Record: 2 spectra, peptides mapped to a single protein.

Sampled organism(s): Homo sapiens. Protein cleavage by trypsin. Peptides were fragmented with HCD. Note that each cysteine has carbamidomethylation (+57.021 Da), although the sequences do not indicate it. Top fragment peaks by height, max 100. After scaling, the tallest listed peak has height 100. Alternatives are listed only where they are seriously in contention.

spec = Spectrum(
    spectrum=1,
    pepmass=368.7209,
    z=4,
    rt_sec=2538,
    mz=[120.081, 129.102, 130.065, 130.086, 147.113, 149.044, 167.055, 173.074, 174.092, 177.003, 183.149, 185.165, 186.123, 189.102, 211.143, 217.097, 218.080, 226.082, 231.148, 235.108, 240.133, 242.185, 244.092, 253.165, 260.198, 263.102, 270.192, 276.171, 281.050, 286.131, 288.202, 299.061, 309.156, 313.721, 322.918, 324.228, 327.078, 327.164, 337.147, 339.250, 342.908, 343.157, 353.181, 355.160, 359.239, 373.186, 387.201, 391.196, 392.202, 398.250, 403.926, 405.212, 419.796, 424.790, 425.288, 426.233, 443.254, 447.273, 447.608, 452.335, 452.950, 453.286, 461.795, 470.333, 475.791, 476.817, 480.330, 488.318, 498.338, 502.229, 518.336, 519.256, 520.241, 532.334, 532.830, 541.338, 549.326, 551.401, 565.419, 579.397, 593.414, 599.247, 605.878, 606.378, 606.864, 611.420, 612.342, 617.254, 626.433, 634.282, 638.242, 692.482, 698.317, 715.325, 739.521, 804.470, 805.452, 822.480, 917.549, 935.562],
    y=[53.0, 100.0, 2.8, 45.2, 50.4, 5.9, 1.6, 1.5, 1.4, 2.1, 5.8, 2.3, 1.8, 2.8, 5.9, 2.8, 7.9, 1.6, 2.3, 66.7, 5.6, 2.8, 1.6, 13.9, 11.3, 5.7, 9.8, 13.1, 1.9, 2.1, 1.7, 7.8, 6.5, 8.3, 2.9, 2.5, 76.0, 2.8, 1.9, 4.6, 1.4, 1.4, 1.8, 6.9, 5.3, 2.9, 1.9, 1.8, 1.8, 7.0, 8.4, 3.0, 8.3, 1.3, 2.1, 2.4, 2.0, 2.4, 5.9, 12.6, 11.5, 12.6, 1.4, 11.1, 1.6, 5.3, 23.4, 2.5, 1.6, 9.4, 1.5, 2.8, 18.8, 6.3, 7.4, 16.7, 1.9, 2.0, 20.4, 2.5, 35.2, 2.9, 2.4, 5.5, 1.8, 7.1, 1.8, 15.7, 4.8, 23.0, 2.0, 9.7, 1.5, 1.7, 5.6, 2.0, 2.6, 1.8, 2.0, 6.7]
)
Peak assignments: 120.081 immonium F | 129.102 y1-H2O | 130.086 y1-NH3 | 147.113 y1 | 183.149 PI-CO internal | 211.143 PI internal | 226.082 EN-H2O internal | 235.108 a2 | 242.185 y2-H2O | 244.092 EN internal | 260.198 y2 | 263.102 b2 | 270.192 IR internal | 276.171 FK internal | 313.721 y5++ | 324.228 PIL internal | 373.186 b3-H2O | 387.201 FKE-H2O internal | 391.196 b3 | 403.926 y10+++ | 405.212 FKE internal | 419.796 y7++ | 452.950 y11+++ | 453.286 y11+++ 13C | 470.333 y4 | 476.817 y8++ | 480.330 IRPI internal | 502.229 b4-H2O | 519.256 FKEN internal | 520.241 b4 | 532.334 y9-H2O++ | 532.830 y9-NH3++ | 541.338 y9++ | 617.254 b5-NH3 | 626.433 y5 | 634.282 b5 | 739.521 y6
Best candidate: N(deam)FKENVIRPILK
Estimated confidence: 0.99

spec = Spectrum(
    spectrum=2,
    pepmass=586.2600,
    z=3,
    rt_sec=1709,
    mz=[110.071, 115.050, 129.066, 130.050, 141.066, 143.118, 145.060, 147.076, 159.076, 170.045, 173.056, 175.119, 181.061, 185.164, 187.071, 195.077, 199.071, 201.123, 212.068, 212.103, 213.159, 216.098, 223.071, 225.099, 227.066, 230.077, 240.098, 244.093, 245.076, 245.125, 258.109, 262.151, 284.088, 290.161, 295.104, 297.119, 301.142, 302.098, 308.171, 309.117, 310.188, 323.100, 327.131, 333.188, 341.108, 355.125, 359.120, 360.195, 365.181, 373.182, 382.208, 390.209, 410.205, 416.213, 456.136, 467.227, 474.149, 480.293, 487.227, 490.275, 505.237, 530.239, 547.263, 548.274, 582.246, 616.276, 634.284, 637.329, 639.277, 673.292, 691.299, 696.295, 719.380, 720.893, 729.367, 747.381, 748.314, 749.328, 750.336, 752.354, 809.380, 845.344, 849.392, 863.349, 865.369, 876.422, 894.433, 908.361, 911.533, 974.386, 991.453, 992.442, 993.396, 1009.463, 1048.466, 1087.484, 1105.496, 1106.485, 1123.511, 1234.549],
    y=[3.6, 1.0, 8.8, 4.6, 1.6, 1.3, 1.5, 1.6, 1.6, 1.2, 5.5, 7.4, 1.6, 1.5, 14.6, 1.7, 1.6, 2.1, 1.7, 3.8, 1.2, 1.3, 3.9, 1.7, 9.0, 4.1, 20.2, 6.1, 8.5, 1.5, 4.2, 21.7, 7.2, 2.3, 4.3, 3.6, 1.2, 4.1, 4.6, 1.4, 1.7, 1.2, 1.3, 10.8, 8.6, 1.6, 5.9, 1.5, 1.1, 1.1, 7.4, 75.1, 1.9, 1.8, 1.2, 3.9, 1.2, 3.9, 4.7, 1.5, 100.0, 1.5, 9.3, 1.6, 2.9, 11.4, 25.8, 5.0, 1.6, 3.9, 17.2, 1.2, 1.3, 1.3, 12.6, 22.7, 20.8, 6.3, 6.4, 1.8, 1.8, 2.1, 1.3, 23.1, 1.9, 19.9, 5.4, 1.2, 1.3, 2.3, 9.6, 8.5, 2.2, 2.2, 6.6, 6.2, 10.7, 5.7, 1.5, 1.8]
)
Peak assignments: 110.071 immonium H | 115.050 GG internal | 129.066 GA internal | 141.066 AS-H2O internal | 145.060 DG-CO internal | 159.076 AS internal | 173.056 DG internal | 175.119 y1 | 187.071 GQ(deam) internal | 201.123 SL internal | 216.098 GAS internal | 225.099 HS internal | 227.066 ED-H2O internal | 230.077 DGG internal | 240.098 b2-H2O | 244.093 GGQ(deam) internal | 245.076 ED internal | 245.125 y2-NH3 | 258.109 b2 | 262.151 y2 | 284.088 EDG-H2O internal | 297.119 b3-H2O | 302.098 EDG internal | 308.171 GIH internal | 333.188 y3 | 359.120 EDGG internal | 373.182 y4-NH3 | 390.209 y4 | 410.205 b4-H2O | 467.227 HSLE internal | 487.227 y5-H2O | 505.237 y5 | 547.263 b5-H2O | 616.276 y6-H2O | 634.284 y6 | 673.292 y7-H2O | 691.299 y7 | 747.381 b7-H2O | 748.314 y8 | 750.336 y15++ | 845.344 y9-H2O | 863.349 y9 | 876.422 b8-H2O | 894.433 b8 | 974.386 y10-H2O | 991.453 b9-H2O | 992.442 b9-NH3 | 1009.463 b9 | 1048.466 b10-H2O | 1106.485 b11-NH3 | 1123.511 b11 | 1234.549 b12-H2O
Best candidate: EQGIHSLEDGGQ(deam)DGASR
Estimated confidence: 0.99

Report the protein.
Mitochondrial disaggregase (CLPB, Q9H078).

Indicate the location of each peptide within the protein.
EQGIHSLEDGGQDGASR (208-224), NFKENVIRPILK (539-550).

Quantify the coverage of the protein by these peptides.
The coverage comes to 29 of 707 residues, or 4%.